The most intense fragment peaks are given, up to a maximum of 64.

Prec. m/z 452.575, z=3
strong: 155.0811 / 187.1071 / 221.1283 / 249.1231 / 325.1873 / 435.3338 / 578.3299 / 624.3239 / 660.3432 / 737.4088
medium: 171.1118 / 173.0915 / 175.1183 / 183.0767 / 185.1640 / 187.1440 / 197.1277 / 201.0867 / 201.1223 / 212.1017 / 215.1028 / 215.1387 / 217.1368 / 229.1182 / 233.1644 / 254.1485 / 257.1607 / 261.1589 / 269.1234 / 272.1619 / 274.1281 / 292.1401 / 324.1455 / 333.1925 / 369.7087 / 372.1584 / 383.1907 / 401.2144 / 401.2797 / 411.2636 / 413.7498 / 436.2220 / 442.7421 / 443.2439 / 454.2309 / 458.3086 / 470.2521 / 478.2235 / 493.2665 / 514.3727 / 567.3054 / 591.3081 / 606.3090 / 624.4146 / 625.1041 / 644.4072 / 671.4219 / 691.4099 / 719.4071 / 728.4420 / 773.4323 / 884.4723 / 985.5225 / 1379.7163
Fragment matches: 333.1925 y2 | 470.2521 y3 | 567.3054 y4 | 624.3239 y5 | 737.4088 y6 | 884.4723 y7 | 442.7421 y7++ | 985.5225 y8 | 493.2665 y8++ | 201.0867 b2 | 183.0767 b2-H2O | 454.2309 b5-H2O | 173.0915 a2 | 254.1485 internal GIT-H2O | 272.1619 internal GIT | 292.1401 internal GPH
What it could be:
1. EAGITFIGPHWK: 0.99
Chemical formula: C65H94N16O16
Matched intensity: 32%
Bonds covered: 8 of 11
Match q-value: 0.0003
Source protein: Pyruvate carboxylase n-terminal domain (pycB, O67483)
Taxon: Aquifex aeolicus
Observed mass: 1354.703 Da

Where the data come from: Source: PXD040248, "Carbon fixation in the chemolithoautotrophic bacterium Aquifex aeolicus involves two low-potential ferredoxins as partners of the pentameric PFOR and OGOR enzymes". The sample was obtained from Aquifex aeolicus. Recorded for this sample: strain: VF5; material: cells; medium: SME mineral medium with thiosulfate under H2/CO2; time: late exponential phase; extract: total protein extract (5% SDS), S-Trap digestion. The protease used was trypsin. Mass spectrometer Q Exactive, fragmentation HCD.